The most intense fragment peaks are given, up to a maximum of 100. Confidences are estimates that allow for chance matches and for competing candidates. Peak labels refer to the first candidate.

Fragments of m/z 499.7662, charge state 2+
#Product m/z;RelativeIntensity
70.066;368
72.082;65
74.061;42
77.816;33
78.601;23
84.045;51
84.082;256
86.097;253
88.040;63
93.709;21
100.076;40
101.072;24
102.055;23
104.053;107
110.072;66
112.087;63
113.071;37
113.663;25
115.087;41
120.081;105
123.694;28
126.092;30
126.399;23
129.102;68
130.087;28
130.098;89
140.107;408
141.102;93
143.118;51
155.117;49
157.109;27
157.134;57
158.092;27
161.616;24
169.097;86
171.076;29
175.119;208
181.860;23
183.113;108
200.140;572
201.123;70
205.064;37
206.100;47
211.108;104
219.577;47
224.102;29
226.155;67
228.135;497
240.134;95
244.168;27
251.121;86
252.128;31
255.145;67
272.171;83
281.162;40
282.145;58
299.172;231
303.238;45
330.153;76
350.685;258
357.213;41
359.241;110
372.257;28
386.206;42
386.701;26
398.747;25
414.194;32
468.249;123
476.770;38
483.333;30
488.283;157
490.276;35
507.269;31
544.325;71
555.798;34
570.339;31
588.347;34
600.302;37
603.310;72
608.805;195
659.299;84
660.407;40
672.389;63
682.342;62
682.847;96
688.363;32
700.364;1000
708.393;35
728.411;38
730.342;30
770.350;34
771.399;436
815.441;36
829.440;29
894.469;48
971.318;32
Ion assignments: {"imm P": 70.07, "imm E-H2O": 84.05, "imm L/I": 86.10, "imm D": 88.04, "imm E": 102.06, "imm R-NH3": 112.09, "int AP-CO": 141.10, "y1-H2O": 157.11, "y1-NH3": 158.09, "int AP": 169.10, "y1": 175.12, "a2": 200.14, "b2-NH3": 211.11, "b2": 228.14, "b3-H2O": 281.16, "b3-NH3": 282.15, "b3": 299.17, "y5^2+": 350.69, "y2": 359.24, "y6^2+": 386.21, "y3": 488.28, "y4": 603.31, "y5": 700.36, "y6": 771.40}
Plausible peptides:
  NLAPDEK[Propionyl]R | 0.90
Modifications: propionylation on K7; Elemental formula: C42H71N13O15; Error: -1.4 ppm; Matched intensity: 54%; Bonds covered: 6 of 7; From protein: Luc7-like protein 3 (LUC7L3, O95232); Protein positions: 17-24; Organism: Homo sapiens; Measured neutral mass: 997.518 Da

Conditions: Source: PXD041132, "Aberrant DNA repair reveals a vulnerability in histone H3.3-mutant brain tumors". Sample origin: Homo sapiens. The study asks how pediatric glioma histone H3.3 mutations (K27M, G34R, G34V) affect histone modifications alongside aberrant DNA repair. U2OS cells expressing SNAP-tagged wild-type or mutant H3.3 were extracted, and histone bands were profiled for post-translational modifications by label-free LC-MS/MS, with solvent blanks included. The sample: strain: U2OS; material: cells (histone gel bands from total extract). Digest: trypsin. Spectra were acquired by HCD fragmentation; the instrument was Q Exactive HF.